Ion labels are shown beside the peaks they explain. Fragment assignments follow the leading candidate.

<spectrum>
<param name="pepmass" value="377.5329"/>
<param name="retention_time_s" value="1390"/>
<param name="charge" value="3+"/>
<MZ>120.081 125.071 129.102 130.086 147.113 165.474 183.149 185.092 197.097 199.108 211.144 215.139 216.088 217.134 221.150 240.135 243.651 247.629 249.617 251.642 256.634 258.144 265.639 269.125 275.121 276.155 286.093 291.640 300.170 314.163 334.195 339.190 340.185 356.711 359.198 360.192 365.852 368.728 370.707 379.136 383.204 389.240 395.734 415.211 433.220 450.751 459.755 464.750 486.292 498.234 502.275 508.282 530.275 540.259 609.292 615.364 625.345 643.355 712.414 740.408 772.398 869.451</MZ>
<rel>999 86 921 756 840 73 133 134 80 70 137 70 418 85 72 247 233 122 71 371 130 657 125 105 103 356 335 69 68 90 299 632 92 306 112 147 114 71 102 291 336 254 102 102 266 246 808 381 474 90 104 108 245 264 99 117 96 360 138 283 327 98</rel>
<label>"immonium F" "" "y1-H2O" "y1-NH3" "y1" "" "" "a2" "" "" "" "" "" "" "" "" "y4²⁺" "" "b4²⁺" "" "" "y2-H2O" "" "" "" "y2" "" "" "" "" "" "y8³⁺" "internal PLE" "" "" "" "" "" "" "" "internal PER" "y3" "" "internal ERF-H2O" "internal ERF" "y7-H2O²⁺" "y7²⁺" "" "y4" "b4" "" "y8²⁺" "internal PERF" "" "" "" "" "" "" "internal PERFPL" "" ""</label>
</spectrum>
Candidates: {"DPERFPLEK": 0.99}
Formula: C51H79N13O16
Error: +0.1 ppm
Intensity explained: 58%
Cleavages seen: 7 of 8
Measured neutral mass: 1129.577 Da
Order not shown by the fragments: E3-R4

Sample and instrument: The sample was digested using trypsin. MS/MS acquired on Q Exactive.